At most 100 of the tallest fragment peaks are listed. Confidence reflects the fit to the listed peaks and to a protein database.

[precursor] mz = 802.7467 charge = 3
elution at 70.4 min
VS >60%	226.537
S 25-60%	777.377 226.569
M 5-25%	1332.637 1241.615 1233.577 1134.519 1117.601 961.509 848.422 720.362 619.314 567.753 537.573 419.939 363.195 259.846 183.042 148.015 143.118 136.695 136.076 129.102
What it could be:
  KTLNDNGFEDVVIIAGTGAQSTR | 90%
Precursor error: -0.2 ppm; Intensity explained: 39%; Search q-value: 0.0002; Protein match: Dihydrodipicolinate synthetase (FOMPIDRAFT_1059824, S8EDV2); Residues: 72-94; Observed mass: 2405.218 Da
Fragment matches:
* 363.195 = y3
* 567.753 = b10^2
* 619.314 = y6
* 720.362 = y7
* 777.377 = y8
* 848.422 = y9
* 961.509 = y10
* 1134.519 = b10
* 1233.577 = b11
* 1332.637 = b12

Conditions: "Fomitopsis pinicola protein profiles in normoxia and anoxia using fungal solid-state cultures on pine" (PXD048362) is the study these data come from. Taxonomy: Fomitopsis pinicola. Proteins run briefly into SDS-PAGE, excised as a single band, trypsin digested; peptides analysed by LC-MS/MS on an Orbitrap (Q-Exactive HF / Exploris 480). The protease used was trypsin. MS used: Orbitrap Exploris 480.